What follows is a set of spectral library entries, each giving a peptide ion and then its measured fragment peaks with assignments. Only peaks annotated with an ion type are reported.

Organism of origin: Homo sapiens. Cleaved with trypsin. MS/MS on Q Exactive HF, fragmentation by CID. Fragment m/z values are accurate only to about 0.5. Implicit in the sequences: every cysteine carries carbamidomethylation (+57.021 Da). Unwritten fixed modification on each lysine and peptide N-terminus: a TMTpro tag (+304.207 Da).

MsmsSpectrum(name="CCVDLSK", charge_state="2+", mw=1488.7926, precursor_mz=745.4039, msms=[
    (437.24, 9, "a1"),
    (451.34, 31, "y1"),
    (465.20, 19, "b1"),
    (538.41, 42, "y2"),
    (625.35, 12, "b2"),
    (633.49, 5, "y3-H2O"),
    (651.43, 93, "y3"),
    (652.35, 17, "y3 isotope"),
    (696.29, 10, "a3"),
    (724.33, 23, "b3"),
    (736.53, 33, "parent-H2O(2+)"),
    (766.49, 27, "y4"),
    (839.36, 100, "b4"),
    (840.27, 13, "b4 isotope"),
    (865.49, 13, "y5"),
    (866.55, 5, "y5 isotope"),
    (952.46, 33, "b5"),
    (1021.44, 6, "b6-H2O"),
    (1025.58, 25, "y6"),
    (1039.47, 20, "b6"),
    (1040.30, 6, "b6 isotope")
])
Match probability: 0.99

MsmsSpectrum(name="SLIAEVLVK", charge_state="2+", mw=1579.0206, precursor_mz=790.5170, msms=[
    (392.29, 20, "b1"),
    (451.31, 100, "y1"),
    (452.38, 9, "y1 isotope"),
    (487.33, 9, "b2-H2O"),
    (505.32, 27, "b2"),
    (506.21, 6, "b2 isotope"),
    (550.37, 47, "y2"),
    (551.21, 9, "y2 isotope"),
    (590.37, 9, "a3"),
    (600.38, 14, "b3-H2O"),
    (618.39, 50, "b3"),
    (619.35, 10, "b3 isotope"),
    (663.46, 49, "y3"),
    (664.43, 9, "y3 isotope"),
    (689.44, 37, "b4"),
    (690.38, 12, "b4 isotope"),
    (762.52, 37, "y4"),
    (763.53, 13, "y4 isotope"),
    (781.63, 33, "parent-H2O(2+)"),
    (818.44, 53, "b5"),
    (819.49, 11, "b5 isotope"),
    (891.58, 26, "y5"),
    (892.60, 7, "y5 isotope"),
    (917.54, 68, "b6"),
    (918.55, 18, "b6 isotope"),
    (962.58, 51, "y6"),
    (963.55, 17, "y6 isotope"),
    (1030.62, 67, "b7"),
    (1031.60, 24, "b7 isotope"),
    (1075.65, 23, "y7"),
    (1129.70, 61, "b8"),
    (1130.71, 23, "b8 isotope"),
    (1188.79, 13, "y8"),
    (1189.78, 6, "y8 isotope")
])
Match probability: 0.99

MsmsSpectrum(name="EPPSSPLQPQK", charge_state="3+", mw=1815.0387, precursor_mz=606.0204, msms=[
    (338.97, 100, "y3(2+)"),
    (402.88, 5, "y4(2+)"),
    (434.26, 19, "b1"),
    (435.25, 3, "b1 isotope"),
    (450.37, 9, "b6(2+)"),
    (451.34, 42, "y1"),
    (452.30, 5, "y1 isotope"),
    (506.90, 22, "b7(2+)"),
    (570.79, 16, "b8(2+)"),
    (579.44, 8, "y2"),
    (676.40, 88, "y3"),
    (677.40, 34, "y3 isotope"),
    (715.38, 4, "b4"),
    (802.40, 40, "b5"),
    (803.39, 20, "b5 isotope"),
    (1012.53, 4, "b7"),
    (1140.63, 20, "b8"),
    (1141.59, 18, "b8 isotope")
])
Match probability: 0.99

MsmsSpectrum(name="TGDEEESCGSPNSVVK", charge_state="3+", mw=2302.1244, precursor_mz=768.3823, msms=[
    (451.30, 41, "y1"),
    (452.31, 10, "y1 isotope"),
    (474.51, 30, "y6(2+)"),
    (550.43, 100, "y2"),
    (551.38, 29, "y2 isotope"),
    (635.38, 9, "b9(2+)"),
    (649.47, 9, "y3"),
    (669.96, 11, "y10(2+) or b10-H2O(2+)"),
    (678.94, 14, "b10(2+)"),
    (736.66, 19, "y4"),
    (737.48, 7, "y4 isotope"),
    (819.07, 10, "b13-H2O(2+)"),
    (828.18, 16, "b13(2+)"),
    (836.40, 4, "b5"),
    (868.69, 75, "b14-H2O(2+)"),
    (877.66, 27, "b14(2+)"),
    (927.35, 40, "b15(2+)"),
    (947.60, 14, "y6"),
    (948.59, 10, "y6 isotope"),
    (965.42, 13, "b6"),
    (966.42, 7, "b6 isotope"),
    (1052.45, 6, "b7"),
    (1053.50, 3, "b7 isotope"),
    (1212.47, 6, "b8"),
    (1356.56, 18, "b10")
])
Match probability: 0.99